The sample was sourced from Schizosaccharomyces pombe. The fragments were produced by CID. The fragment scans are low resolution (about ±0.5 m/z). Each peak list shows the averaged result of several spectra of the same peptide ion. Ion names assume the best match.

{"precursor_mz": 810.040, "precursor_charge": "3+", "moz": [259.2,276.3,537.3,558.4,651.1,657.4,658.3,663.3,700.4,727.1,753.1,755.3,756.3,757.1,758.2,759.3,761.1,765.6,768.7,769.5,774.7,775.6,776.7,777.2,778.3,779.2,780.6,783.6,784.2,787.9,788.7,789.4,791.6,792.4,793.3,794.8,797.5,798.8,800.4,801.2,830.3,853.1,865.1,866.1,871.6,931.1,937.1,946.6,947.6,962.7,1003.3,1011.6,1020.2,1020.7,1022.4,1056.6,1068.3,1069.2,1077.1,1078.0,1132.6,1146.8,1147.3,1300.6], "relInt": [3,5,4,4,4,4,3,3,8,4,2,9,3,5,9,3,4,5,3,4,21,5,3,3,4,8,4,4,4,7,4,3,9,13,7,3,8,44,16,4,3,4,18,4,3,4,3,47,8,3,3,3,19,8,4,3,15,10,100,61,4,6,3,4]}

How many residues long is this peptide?
Peptide length = 21 residues.

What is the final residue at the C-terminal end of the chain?
Lysine (K)

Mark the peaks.
  259.2 b2-NH3
  276.3 b2
  537.3 b4
  558.4 y10++
  700.4 b5 or y13++
  757.1 y14++
  758.2 y7
  759.3 y7 iso1
  791.6 y15-H2O++
  800.4 y15++
  865.1 y16++
  871.6 y8
  946.6 y17++
  1020.2 y18++
  1068.3 y19-H2O++ or y19-NH3++
  1077.1 y19++
  1300.6 y12

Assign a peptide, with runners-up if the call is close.
FQNFYESIVANEDITGSDHNK
Match probability: 99%